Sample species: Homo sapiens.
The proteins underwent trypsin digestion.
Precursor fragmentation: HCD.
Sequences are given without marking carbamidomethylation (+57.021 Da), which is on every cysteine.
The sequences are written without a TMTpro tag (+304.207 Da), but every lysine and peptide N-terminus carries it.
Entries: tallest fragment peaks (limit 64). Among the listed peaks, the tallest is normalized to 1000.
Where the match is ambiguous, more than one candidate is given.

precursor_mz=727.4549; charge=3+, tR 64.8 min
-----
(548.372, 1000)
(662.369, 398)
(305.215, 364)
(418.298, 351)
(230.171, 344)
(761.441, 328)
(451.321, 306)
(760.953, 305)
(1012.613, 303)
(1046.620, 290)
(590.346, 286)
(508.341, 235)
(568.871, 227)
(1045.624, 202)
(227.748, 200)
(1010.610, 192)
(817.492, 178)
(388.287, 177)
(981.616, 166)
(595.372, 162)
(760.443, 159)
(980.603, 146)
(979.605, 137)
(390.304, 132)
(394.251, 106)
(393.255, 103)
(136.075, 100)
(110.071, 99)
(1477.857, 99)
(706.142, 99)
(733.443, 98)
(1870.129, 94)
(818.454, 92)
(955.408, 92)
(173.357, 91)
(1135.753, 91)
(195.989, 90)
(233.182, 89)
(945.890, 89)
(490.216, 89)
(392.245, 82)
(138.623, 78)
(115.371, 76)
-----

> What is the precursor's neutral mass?
2179.343 Da [(m/z − 1.00728) × 3].

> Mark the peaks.
- y1, 451.321
- y2, 548.372
- y7, 1045.624
- b1, 418.298
- b3, 590.346
- b9++, 760.443
- a1, 390.304
- cleaved tag, 305.215

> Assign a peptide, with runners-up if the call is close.
1. IGDLKPTGEIPK (prob. 0.99)

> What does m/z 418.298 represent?
m/z 418.298 is identified as b1, representing the first residue (I), charge 1+.

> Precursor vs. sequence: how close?
Calc. m/z 727.4539, error +1.4 ppm.